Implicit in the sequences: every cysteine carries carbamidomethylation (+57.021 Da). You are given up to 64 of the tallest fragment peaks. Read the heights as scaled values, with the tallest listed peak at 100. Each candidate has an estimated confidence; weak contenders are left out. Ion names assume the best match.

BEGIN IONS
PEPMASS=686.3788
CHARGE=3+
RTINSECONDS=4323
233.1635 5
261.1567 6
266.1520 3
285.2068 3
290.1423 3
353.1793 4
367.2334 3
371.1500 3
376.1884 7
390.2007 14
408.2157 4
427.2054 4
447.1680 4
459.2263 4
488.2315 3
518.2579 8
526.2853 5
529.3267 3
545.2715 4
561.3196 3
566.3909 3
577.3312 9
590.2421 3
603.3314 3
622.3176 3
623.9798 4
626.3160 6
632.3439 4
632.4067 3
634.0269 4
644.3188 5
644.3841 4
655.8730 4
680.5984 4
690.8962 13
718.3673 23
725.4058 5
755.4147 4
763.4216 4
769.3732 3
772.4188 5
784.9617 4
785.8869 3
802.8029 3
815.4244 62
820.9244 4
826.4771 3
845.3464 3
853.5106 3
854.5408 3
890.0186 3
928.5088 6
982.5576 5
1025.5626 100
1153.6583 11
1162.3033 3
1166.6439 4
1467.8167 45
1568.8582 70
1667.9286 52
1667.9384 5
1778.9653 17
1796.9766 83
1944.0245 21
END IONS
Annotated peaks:
1025.5626 → y9
1796.9766 → y17
1568.8582 → y15
815.4244 → y7
1667.9286 → y16
1467.8167 → y14
718.3673 → y6
1944.0245 → y18
1778.9653 → y17-H2O
390.2007 → b3
690.8962 → y13^2
1153.6583 → y10
577.3312 → y10^2
518.2579 → y4
376.1884 → FEV internal
261.1567 → b2
928.5088 → y8
725.4058 → y14-H2O^2
526.2853 → PSLVE internal
233.1635 → a2
408.2157 → y7^2
290.1423 → y2
Likeliest peptide: LFEVTSAGVKPIPSLVEDR
How sure: firm, 99%
PTMs: none | Elemental formula: C93H153N23O29 | Precursor error: -2.9 ppm | Share of listed intensity explained: 79% | Bond coverage: 13 of 18 | Measured neutral mass: 2056.115 Da

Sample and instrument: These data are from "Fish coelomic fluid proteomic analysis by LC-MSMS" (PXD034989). Proteins were digested with trypsin. The experiment used timsTOF Pro as its mass spectrometer.